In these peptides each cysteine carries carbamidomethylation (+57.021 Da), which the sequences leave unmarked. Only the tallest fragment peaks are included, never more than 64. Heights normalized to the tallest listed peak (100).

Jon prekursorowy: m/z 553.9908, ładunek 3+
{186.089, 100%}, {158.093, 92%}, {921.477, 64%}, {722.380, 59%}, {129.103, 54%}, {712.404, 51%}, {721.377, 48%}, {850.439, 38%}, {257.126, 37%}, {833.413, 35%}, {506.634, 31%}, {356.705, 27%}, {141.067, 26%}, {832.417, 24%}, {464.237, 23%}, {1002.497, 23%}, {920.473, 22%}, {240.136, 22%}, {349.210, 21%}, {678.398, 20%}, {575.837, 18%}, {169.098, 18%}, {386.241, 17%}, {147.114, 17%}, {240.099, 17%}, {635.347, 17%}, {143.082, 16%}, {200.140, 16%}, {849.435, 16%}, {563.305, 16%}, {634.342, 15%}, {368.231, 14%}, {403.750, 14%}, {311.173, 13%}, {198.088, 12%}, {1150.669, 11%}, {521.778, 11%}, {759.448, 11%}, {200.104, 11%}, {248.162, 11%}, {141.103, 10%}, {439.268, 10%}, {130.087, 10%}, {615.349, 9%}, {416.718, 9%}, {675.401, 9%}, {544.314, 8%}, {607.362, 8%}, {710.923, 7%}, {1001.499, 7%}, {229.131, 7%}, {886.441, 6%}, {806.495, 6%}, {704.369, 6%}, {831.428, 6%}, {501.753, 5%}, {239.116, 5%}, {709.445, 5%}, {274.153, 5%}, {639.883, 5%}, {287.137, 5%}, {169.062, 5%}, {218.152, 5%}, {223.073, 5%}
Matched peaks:
- y1 +K, 147.11
- y2 +A, 218.15
- y4 +PA, 386.24
- y6 +SA, 544.31
- y7 +A, 615.35
- y8 +P, 712.40
- y8(2+), 356.71
- y13, 1150.67
- y13(2+), 575.84
- y14(2+) +K, 639.88
- y15(2+) +A, 675.40
- y16(2+) +A, 710.92
- y17(2+) +P, 759.45
- y17(3+), 506.63
- b2 +AA, 143.08
- b3 +P, 240.14
- b4 +A, 311.17
- b7 +AKP, 607.36
- b8 +A, 678.40
- y1-H2O, 129.10
- y1-NH3, 130.09
- y2-H2O, 200.14
- y4-H2O, 368.23
- internal PAAAK, 439.27
Assignment: AAPAAKPAAAKPASAPAAK
Estimated probability: 0.99
Modifications: none
Formula: C74H126N22O21
Precursor error: +2.3 ppm
Backbone bonds with an ion: 13 of 18
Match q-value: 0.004
Species: Trichoplusia ni
Measured neutral mass: 1658.951 Da

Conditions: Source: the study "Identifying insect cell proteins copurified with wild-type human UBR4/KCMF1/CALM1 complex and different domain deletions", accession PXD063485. This one is from Trichoplusia ni. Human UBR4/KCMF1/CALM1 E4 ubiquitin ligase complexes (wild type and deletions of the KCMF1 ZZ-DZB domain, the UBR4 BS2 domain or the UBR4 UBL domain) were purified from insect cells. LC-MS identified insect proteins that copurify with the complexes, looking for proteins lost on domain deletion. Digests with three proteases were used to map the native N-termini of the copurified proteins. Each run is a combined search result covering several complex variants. Conditions of this sample: strain: High Five cells; material: purified recombinant human UBR4/KCMF1/CALM1 complex with copurified insect proteins; extract: HisTrap affinity and size-exclusion purification. Cleaved with trypsin. The fragmentation method was HCD, and the measurements were made on Orbitrap Exploris 480.